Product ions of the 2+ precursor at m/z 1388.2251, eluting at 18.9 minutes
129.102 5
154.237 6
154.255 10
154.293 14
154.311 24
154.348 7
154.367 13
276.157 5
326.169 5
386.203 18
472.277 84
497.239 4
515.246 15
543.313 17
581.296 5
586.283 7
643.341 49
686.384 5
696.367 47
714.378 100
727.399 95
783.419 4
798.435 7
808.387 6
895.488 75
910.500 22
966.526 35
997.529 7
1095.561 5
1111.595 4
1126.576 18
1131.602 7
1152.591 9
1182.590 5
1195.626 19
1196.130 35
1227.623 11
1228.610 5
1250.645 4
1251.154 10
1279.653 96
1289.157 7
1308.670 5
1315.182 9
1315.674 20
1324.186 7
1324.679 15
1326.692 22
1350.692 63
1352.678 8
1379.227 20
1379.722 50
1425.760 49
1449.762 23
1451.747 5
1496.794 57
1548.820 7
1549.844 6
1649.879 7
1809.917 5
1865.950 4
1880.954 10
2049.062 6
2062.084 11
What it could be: {"KAADEKAPVSETVVAPSEAPAPSAPVEK": "99%"}
Modified residues: none
Matched intensity: 90%
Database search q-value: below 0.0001
Interpreted peaks: y2 at 276.157 | y4 at 472.277 | y5 at 543.313 | y7 at 727.399 | y8 at 798.435 | y9 at 895.488 | y10 at 966.526 | y11 at 1095.561 | y12 at 1182.590 | y13 at 1279.653 | y14 at 1350.692 | y15 at 1449.762 | y16 at 1548.820 | y17 at 1649.879 | y19 at 1865.950 | y21 at 2062.084 | y24^2+ at 1195.626 | y27^2+ at 1324.186 | b4 at 386.203 | b5 at 515.246 | b6 at 643.341 | b7 at 714.378 | b9 at 910.500 | b10 at 997.529 | b11 at 1126.576 | b12 at 1227.623 | b13 at 1326.692 | b14 at 1425.760 | b15 at 1496.794 | b18 at 1809.917 | b19 at 1880.954 | b21 at 2049.062 | b24^2+ at 1152.591 | b26^2+ at 1250.645 | b27^2+ at 1315.182 | y1-H2O at 129.102 | y27-NH3^2+ at 1315.674 | b5-H2O at 497.239 | b7-H2O at 696.367 | b13-H2O at 1308.670 | a7 at 686.384 | p-H2O^2+ at 1379.227 | p-NH3^2+ at 1379.722 | int(PVE) at 326.169 | int(PSAPVE) at 581.296 | y24^2+ isotope at 1196.130 | b26^2+ isotope at 1251.154 | y27^2+ isotope at 1324.679

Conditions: Sample species: Akkermansia muciniphila ATCC BAA-835. Experimental condition: strain: MucT (ATCC BAA-835); material: cells; medium: basal medium; treatment: vehicle control; time: 12 h. The proteins had been digested by trypsin. Fragmentation by HCD; spectra measured on Orbitrap Exploris 480.